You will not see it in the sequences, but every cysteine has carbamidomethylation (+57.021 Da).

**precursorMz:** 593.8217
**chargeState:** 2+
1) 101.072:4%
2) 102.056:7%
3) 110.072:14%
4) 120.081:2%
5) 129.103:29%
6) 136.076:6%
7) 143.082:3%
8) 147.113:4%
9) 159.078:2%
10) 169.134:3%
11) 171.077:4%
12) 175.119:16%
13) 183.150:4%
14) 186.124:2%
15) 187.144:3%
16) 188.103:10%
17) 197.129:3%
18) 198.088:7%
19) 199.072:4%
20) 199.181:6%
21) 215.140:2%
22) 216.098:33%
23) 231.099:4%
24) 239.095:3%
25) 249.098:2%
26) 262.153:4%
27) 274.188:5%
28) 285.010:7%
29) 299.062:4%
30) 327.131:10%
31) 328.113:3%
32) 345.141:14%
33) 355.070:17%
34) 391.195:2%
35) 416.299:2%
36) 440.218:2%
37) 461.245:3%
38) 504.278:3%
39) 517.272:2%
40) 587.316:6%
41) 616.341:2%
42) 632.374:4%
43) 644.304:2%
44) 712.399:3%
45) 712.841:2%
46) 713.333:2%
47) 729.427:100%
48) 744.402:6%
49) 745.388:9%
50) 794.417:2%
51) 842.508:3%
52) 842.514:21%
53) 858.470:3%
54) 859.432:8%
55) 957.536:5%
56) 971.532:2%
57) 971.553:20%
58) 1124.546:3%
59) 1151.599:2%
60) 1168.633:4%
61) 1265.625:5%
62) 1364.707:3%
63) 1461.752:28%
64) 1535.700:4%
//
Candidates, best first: {"NTELPSEIKR": "90%"}
Modifications: none; Elemental formula: C50H87N15O18; Calculated mass: 1185.6354 Da; Precursor error: -5.5 ppm; Share of listed intensity explained: 48%; Cleavages seen: 6 of 9; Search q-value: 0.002; From protein: Radial spoke head protein 9 homolog (Tb11.02.0140, Q386Q6); Neutral mass: 1185.629 Da; Stretches of unproven order: N1-T2, S6-E7, I8-K9
Assignments:
729.43 y6
216.10 b2
971.55 y8
175.12 y1
345.14 b3
188.10 a2
327.13 b3-H2O
198.09 b2-H2O
102.06 imm. E
632.37 y5
199.07 b2-NH3
231.10 internal-TE
842.51 y7
328.11 b3-NH3
712.40 y6-NH3
416.30 y3
440.22 b4-H2O

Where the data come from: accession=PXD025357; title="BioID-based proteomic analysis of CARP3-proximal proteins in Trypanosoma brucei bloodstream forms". Organism(s): Trypanosoma brucei. Experimental condition: material: cells; time: bloodstream form. Enzymatic digestion was performed using trypsin. Spectrometer: Q Exactive. Peaks come from MaxQuant's processed lists, in which most multiply charged fragments are given as 1+.